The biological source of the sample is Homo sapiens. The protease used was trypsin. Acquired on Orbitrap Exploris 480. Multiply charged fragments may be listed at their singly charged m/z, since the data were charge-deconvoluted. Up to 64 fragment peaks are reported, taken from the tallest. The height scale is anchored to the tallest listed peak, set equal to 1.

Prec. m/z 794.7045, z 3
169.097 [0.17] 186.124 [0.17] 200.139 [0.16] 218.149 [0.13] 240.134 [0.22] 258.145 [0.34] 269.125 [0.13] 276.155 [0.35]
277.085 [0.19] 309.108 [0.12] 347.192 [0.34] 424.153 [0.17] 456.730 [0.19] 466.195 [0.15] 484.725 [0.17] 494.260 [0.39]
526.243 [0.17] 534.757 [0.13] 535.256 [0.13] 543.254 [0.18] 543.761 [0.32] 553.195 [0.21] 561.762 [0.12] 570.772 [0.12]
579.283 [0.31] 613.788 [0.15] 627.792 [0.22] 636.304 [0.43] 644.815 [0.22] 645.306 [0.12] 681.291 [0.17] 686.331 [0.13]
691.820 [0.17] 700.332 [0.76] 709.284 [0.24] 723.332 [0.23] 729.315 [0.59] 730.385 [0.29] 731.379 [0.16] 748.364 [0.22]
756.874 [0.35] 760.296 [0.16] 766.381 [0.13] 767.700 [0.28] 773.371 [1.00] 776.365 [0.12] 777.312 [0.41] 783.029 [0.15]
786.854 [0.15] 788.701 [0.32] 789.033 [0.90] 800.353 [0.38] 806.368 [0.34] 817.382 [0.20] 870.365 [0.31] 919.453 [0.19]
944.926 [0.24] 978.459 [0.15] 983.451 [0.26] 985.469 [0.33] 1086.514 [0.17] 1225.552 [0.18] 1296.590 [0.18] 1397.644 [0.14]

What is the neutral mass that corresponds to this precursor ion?
2381.092 Da, which is the difference m/z − 1.00728 multiplied by 3.

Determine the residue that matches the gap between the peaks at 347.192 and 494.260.
Gap: 147.068 | Match: phenylalanine (F) | Residue mass: 147.068

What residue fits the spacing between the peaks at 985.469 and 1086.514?
The two peaks differ by 101.045; this matches threonine (T), residue mass 101.048.

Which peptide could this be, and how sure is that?
ERQEGEAK(+57.02)TANQLM(+15.99)NDFAEK
Reliability: high, 90%

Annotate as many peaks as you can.
276.16 → y_2
347.19 → y_3
494.26 → y_4
723.33 → y_6
870.37 → y_7
983.45 → y_8
1225.55 → y_10
1296.59 → y_11
1397.64 → y_12
543.25 → b_4
729.32 → b_6
800.35 → b_7
985.47 → b_8
1086.51 → b_9
543.76 → b_9 2+
579.28 → b_10 2+
636.30 → b_11 2+
700.33 → b_12 2+
756.87 → b_13 2+
944.93 → b_16 2+
258.15 → y_2-H2O
806.37 → y_7-CH4SO
919.45 → y_8-CH4SO
269.13 → b_2-NH3
484.73 → b_8-NH3 2+
534.76 → b_9-H2O 2+
570.77 → b_10-NH3 2+
627.79 → b_11-NH3 2+
691.82 → b_12-NH3 2+
748.36 → b_13-NH3 2+
773.37 → prec-CH4SO 3+
788.70 → prec-H2O 3+
789.03 → prec-NH3 3+
535.26 → b_9-H2O 2+ iso1

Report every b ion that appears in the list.
b4, b6, b7, b8, b9, b10, b11, b12, b13 and b16.

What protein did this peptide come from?
DNA repair protein RAD50 (RAD50, Q92878), residues 402 to 421.